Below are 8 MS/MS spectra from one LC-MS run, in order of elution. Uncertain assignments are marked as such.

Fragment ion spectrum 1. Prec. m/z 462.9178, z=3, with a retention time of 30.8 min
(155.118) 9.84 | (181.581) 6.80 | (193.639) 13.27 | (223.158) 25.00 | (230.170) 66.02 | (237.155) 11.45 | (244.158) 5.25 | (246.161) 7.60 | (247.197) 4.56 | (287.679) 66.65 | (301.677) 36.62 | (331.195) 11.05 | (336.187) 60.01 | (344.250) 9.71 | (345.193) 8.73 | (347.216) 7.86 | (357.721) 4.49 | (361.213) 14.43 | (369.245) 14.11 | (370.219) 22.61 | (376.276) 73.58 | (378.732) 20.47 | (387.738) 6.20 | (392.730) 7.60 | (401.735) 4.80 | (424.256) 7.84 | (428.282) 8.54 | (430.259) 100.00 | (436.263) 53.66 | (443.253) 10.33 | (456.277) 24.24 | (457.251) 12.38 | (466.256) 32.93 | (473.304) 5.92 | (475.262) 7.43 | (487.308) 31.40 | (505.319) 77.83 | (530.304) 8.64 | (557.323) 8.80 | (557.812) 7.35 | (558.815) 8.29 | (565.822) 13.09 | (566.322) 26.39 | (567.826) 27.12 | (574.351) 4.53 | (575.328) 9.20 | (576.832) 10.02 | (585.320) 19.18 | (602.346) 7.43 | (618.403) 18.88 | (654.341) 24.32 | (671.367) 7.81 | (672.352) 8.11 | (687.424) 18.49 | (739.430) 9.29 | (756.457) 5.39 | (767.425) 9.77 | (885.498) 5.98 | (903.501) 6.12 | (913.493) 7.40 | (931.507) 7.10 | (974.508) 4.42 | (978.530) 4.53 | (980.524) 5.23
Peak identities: b1²⁺ (193.64), tag ion (230.17), b2²⁺ (237.16), y2-H2O²⁺ (244.16), b3²⁺ (301.68), b4-H3PO4²⁺ (336.19), y1 (376.28), b5-H3PO4²⁺ (392.73), p-H3PO4³⁺ (430.26), b2-NH3 (456.28), b2 (473.30), y2-H2O (487.31), y2 (505.32), a3 (574.35), b3-NH3 (585.32), b3 (602.35), y3 (618.40), b4-H3PO4 (671.37), y4-H3PO4 (687.42), y6-H3PO4 (903.50), b6-H3PO4 (913.49)
Putative IDs: {"[TMT6plex]-RSES[Phospho]LEK[TMT6plex]": "98%"}
Error: -0.4 ppm | Organism: Plasmodium falciparum | Neutral mass: 1385.732 Da

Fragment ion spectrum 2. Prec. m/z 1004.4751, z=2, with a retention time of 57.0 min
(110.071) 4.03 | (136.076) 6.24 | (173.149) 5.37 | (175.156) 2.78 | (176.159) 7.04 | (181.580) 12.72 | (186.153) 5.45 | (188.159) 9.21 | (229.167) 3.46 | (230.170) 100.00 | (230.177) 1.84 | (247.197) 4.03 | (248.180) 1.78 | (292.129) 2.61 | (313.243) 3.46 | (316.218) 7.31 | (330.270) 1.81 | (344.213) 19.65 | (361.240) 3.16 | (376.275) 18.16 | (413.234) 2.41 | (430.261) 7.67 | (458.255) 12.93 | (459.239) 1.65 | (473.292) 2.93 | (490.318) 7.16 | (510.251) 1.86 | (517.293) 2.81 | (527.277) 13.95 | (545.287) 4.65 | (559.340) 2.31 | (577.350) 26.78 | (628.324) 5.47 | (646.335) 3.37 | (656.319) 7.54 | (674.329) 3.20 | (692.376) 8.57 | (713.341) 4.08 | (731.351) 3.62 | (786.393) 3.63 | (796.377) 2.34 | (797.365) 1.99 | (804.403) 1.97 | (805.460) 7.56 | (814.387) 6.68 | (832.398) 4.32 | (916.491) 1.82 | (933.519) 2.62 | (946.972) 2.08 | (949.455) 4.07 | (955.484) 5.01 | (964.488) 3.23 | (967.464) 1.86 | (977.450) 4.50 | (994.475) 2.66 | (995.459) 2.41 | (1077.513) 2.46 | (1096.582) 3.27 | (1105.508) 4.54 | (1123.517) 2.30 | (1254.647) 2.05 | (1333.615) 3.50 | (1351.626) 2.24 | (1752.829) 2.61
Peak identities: imm. Y (136.08), tag ion (230.17), YQ internal (292.13), a1 (316.22), b1 (344.21), y1 (376.28), a2 (430.26), b2 (458.26), y2-NH3 (473.29), y2 (490.32), a3 (517.29), b3-H2O (527.28), b3 (545.29), y3-H2O (559.34), y3 (577.35), a4 (646.34), b4-H2O (656.32), b4 (674.33), y4 (692.38), b5-H2O (713.34), b5 (731.35), y5 (805.46), b6-H3PO4 (814.39), y6-NH3 (916.49), y6 (933.52), p-H3PO4²⁺ (955.48), b7-H3PO4 (977.45), p-H2O²⁺ (995.46), y7 (1096.58), b8-H3PO4 (1105.51), b10-H3PO4 (1333.62)
Putative IDs: {"[TMT6plex]-NNSEGT[Phospho]YQLDSNK[TMT6plex]": "95%", "[TMT6plex]-NNS[Phospho]EGTYQLDSNK[TMT6plex]": "5%"}
The fragments leave the site open.
Error: +0.2 ppm | Organism: Plasmodium falciparum | Neutral mass: 2006.936 Da

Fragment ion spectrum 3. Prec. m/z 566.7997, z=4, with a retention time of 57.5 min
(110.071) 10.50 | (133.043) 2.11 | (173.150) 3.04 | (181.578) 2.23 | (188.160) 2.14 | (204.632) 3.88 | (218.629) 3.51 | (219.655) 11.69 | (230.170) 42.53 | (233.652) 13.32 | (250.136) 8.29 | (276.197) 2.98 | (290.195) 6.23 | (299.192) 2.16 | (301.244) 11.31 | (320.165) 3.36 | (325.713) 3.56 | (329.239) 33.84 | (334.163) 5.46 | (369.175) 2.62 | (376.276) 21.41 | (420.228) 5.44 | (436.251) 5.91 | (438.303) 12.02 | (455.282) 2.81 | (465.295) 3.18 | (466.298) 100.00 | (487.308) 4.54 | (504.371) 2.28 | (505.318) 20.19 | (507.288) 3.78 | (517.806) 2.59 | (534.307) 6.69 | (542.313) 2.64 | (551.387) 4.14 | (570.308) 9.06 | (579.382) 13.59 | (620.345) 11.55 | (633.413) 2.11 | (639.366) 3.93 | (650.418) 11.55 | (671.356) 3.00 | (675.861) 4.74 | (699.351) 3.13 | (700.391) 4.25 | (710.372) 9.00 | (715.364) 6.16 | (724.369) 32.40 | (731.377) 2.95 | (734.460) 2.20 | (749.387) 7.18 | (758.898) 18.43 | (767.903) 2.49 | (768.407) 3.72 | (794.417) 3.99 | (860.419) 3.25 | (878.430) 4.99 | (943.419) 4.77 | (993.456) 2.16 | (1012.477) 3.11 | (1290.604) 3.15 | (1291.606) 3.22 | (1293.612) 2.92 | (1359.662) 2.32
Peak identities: imm. H (110.07), tag ion (230.17), b2²⁺ (233.65), b3²⁺ (290.20), a1 (301.24), b4²⁺ (325.71), b1 (329.24), y1 (376.28), a2 (438.30), b2 (466.30), y2-H2O (487.31), y2 (505.32), a3 (551.39), b3 (579.38), y3 (620.35), b4 (650.42), y7²⁺ (675.86), y8-H3PO4²⁺ (710.37), y4-H2O (731.38), y4 (749.39), y9-H3PO4²⁺ (758.90), y10-H3PO4²⁺ (794.42), y5-H2O (860.42), y5 (878.43), y6 (993.46)
Putative IDs: {"[TMT6plex]-VHIAPS[Phospho]K[TMT6plex]DEEDEK[TMT6plex]": "99%"}
Error: -0.4 ppm | Organism: Plasmodium falciparum | Neutral mass: 2263.170 Da

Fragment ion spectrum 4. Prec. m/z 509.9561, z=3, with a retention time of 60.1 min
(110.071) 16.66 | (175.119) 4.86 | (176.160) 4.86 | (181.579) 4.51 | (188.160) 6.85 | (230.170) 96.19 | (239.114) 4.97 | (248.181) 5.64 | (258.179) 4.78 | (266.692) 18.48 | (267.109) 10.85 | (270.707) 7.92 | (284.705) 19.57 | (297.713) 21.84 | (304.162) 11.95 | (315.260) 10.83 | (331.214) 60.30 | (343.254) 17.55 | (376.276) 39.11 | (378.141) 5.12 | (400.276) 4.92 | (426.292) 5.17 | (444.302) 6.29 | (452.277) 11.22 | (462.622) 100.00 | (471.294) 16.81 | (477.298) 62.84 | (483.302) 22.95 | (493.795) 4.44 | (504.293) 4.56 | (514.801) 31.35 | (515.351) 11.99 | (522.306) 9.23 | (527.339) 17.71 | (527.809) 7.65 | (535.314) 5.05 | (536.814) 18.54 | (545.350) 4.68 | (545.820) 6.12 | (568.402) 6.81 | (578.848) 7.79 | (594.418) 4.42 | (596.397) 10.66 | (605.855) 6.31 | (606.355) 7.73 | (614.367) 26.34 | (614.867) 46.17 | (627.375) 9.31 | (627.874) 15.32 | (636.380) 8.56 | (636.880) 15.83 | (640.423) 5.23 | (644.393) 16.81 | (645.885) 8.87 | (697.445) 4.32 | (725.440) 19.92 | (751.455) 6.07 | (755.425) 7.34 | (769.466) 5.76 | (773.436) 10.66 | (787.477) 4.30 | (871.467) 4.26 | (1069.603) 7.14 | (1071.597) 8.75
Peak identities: tag ion (230.17), y2-NH3²⁺ (258.18), y2²⁺ (266.69), a1 (315.26), y3²⁺ (331.21), b1 (343.25), y1 (376.28), b2-H2O (426.29), b2 (444.30), y5²⁺ (452.28), p-H3PO4³⁺ (477.30), y6-H3PO4²⁺ (493.80), y2-NH3 (515.35), b3-H3PO4 (527.34), b7-H3PO4²⁺ (527.81), b4-H3PO4 (640.42), y3-NH3 (644.39), b5-H3PO4 (769.47), y4-NH3 (773.44)
Putative IDs: {"[TMT6plex]-LTT[Phospho]LEERK[TMT6plex]": "98%"}
Error: -0.7 ppm | Organism: Plasmodium falciparum | Neutral mass: 1526.846 Da

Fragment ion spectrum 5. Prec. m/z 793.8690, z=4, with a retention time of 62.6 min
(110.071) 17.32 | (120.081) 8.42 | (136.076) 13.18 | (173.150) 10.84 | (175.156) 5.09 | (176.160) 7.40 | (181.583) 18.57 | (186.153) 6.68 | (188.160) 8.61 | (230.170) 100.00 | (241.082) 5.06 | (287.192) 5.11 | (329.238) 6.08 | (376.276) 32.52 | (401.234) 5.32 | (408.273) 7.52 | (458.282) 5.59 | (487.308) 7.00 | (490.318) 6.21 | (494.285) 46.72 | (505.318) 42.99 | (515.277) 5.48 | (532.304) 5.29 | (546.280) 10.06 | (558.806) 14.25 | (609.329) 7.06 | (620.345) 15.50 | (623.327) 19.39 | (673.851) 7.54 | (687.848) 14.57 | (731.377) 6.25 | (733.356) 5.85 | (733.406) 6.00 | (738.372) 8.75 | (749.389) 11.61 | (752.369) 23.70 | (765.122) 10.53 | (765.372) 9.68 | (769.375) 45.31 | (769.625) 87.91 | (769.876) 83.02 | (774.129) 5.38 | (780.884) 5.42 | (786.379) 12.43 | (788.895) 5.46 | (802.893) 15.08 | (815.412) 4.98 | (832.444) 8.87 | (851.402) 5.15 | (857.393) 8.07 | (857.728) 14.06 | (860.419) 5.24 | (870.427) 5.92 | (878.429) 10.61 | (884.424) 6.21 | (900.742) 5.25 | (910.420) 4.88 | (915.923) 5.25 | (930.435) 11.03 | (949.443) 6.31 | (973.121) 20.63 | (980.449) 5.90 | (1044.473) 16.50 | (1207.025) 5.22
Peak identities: imm. F (120.08), imm. Y (136.08), tag ion (230.17), b1 (287.19), y1 (376.28), b2 (401.23), y2-H2O (487.31), b5²⁺ (494.29), y2 (505.32), b3 (515.28), y7²⁺ (546.28), b6²⁺ (558.81), y3 (620.35), b7²⁺ (623.33), b8²⁺ (687.85), y4-H2O (731.38), y4 (749.39), b9²⁺ (752.37), p-H3PO4⁴⁺ (769.38), p-H3PO4⁴⁺ 13C (769.63), p-H3PO4⁴⁺ 13C2 (769.88), y11-H3PO4²⁺ (786.38), b10²⁺ (802.89), y5-H2O (860.42), y5 (878.43), b11²⁺ (884.42), b12-NH3²⁺ (949.44), y15-H3PO4²⁺ (1044.47)
Putative IDs: {"[TMT6plex]-GNNK[TMT6plex]DEEEETYFS[Phospho]GREEDEK[TMT6plex]": "98%"}
Error: -0.7 ppm | Organism: Plasmodium falciparum | Neutral mass: 3171.447 Da

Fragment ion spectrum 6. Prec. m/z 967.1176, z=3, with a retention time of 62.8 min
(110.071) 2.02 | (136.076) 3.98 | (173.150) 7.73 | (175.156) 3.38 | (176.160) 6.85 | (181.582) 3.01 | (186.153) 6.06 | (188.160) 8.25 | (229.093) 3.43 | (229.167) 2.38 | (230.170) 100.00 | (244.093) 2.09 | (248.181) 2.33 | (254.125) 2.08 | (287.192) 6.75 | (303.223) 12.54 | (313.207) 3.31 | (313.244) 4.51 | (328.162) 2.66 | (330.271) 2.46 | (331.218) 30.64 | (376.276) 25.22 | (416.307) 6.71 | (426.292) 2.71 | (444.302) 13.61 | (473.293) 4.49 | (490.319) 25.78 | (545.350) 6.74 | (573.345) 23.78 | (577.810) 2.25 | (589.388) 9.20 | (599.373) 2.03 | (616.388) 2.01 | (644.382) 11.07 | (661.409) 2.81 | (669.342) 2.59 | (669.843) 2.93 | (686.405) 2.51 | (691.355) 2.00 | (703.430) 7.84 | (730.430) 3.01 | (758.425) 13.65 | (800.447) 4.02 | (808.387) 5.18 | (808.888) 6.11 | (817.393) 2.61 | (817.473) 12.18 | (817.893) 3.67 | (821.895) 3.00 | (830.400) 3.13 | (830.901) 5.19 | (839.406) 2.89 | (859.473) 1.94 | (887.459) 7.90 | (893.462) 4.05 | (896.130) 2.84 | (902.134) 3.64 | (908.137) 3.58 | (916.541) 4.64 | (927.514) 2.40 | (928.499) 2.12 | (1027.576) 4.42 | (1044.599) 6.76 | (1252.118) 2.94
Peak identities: imm. Y (136.08), NN internal (229.09), tag ion (230.17), DQ internal (244.09), a1 (303.22), VNN internal (328.16), b1 (331.22), y1 (376.28), a2 (416.31), b2-H2O (426.29), b2 (444.30), y2-NH3 (473.29), y2 (490.32), a3 (545.35), b3 (573.35), y3 (589.39), a4 (616.39), b4 (644.38), y4-NH3 (686.41), y4 (703.43), a5 (730.43), b5 (758.43), y5-NH3 (800.45), y5 (817.47), b6 (859.47), y6 (916.54), b7-H3PO4 (928.50), y7-NH3 (1027.58), y7 (1044.60)
Putative IDs: {"[TMT6plex]-TIEANTS[Phospho]NRNS[Phospho]YDQVNNVNK[TMT6plex]": "60%", "[TMT6plex]-TIEANTS[Phospho]NRNSY[Phospho]DQVNNVNK[TMT6plex]": "25%", "[TMT6plex]-TIEANTSNRNS[Phospho]Y[Phospho]DQVNNVNK[TMT6plex]": "10%"}
The fragments leave the site open.
Organism: Plasmodium falciparum | Neutral mass: 2898.331 Da

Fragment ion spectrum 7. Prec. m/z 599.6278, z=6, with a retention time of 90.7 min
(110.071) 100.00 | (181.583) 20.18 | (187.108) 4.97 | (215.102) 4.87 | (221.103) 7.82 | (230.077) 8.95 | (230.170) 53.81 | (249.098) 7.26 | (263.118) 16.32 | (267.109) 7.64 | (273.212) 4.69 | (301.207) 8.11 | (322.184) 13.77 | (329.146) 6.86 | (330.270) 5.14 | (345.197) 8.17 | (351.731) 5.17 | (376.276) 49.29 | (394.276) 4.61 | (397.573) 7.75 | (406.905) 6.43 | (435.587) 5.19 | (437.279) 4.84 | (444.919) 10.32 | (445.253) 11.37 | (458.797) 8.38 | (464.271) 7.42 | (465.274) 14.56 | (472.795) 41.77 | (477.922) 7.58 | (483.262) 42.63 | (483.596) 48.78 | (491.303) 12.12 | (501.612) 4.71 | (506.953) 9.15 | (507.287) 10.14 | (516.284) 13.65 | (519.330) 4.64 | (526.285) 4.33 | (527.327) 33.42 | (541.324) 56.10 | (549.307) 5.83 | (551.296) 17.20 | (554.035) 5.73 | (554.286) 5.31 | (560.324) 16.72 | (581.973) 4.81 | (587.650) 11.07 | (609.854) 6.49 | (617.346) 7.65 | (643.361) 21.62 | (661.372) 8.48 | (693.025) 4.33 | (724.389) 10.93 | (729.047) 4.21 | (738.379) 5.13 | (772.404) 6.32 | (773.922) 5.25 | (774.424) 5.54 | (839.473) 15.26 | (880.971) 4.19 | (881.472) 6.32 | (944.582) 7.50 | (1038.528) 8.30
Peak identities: imm. H (110.07), DV-CO internal (187.11), DV internal (215.10), ND internal (230.08), tag ion (230.17), EH-H2O internal (249.10), EH internal (267.11), NDV internal (329.15), b1 (345.20), b2²⁺ (351.73), y1 (376.28), b6³⁺ (406.91), b7³⁺ (444.92), b7³⁺ 13C (445.25), b4²⁺ (472.80), b8³⁺ (483.26), b8³⁺ 13C (483.60), y2 (491.30), b9³⁺ (516.28), b5²⁺ (541.32), b10³⁺ (549.31), y3-H3PO4 (560.32), b11³⁺ (587.65), b6²⁺ (609.85), y4-H3PO4 (661.37), b8²⁺ (724.39), b9²⁺ (773.92), b9²⁺ 13C (774.42), b11²⁺ (880.97), b11²⁺ 13C (881.47), b4 (944.58)
Putative IDs: {"[TMT6plex]-DK[TMT6plex]IEHHNDVVDQGEHVQHEETS[Phospho]DK[TMT6plex]": "90%", "[TMT6plex]-DK[TMT6plex]IEHHNDVVDQGEHVQHEET[Phospho]SDK[TMT6plex]": "5%"}
The fragments leave the site open.
Error: +0.9 ppm | Organism: Plasmodium falciparum | Neutral mass: 3591.723 Da

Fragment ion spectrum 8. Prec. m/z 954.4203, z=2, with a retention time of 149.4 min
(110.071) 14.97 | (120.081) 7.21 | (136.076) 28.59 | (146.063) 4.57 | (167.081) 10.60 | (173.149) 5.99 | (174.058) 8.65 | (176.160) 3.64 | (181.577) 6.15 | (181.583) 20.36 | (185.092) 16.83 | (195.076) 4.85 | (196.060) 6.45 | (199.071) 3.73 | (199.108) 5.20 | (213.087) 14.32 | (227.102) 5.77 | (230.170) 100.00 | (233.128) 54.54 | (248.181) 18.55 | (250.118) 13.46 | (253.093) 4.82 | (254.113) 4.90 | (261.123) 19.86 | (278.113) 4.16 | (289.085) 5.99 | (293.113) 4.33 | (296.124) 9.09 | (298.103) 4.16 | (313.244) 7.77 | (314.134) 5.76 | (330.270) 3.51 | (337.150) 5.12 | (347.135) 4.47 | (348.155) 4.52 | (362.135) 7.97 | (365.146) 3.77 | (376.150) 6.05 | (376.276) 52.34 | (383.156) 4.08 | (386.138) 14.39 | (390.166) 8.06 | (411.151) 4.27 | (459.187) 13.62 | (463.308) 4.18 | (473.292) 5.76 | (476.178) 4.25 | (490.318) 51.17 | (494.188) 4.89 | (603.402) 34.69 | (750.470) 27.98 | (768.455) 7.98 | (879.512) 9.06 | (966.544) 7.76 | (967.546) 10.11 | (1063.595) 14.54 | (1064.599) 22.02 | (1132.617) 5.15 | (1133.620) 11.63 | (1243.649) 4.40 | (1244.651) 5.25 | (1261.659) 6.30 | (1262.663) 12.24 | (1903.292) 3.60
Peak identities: imm. F (120.08), imm. Y (136.08), a1 (146.06), b1 (174.06), tag ion (230.17), b2 (289.09), PSE-H2O internal (296.12), PSE internal (314.13), DPY internal (376.15), y1 (376.28), b3 (386.14), PYE internal (390.17), y2-NH3 (473.29), y2 (490.32), y3 (603.40), y4 (750.47), y5 (879.51), y6 (966.54), y7 (1063.60), y8-H3PO4 (1132.62), y9-H3PO4 (1261.66)
Putative IDs: {"[Acetyl]-MDPYES[Phospho]PSEFLNK[TMT6plex]": "99%"}
Error: -0.1 ppm | Organism: Plasmodium falciparum | Neutral mass: 1906.826 Da

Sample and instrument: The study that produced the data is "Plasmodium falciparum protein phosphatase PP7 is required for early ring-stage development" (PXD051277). Organism(s): Plasmodium falciparum 3D7. The sample: strain: 3D7 DiCre PP7-HA:loxP; material: schizonts (saponin-lysed parasite pellet); medium: RPMI 1640 with Albumax II in human erythrocytes; extract: SMOAC phosphopeptide enrichment, basic reversed-phase fractionation; tmt channels: vehicle (DMSO) vs rapamycin-induced PP7 disruption, 5 each; fraction: fraction 4. Digested with trypsin. Fragmentation: HCD; instrument: Orbitrap Eclipse.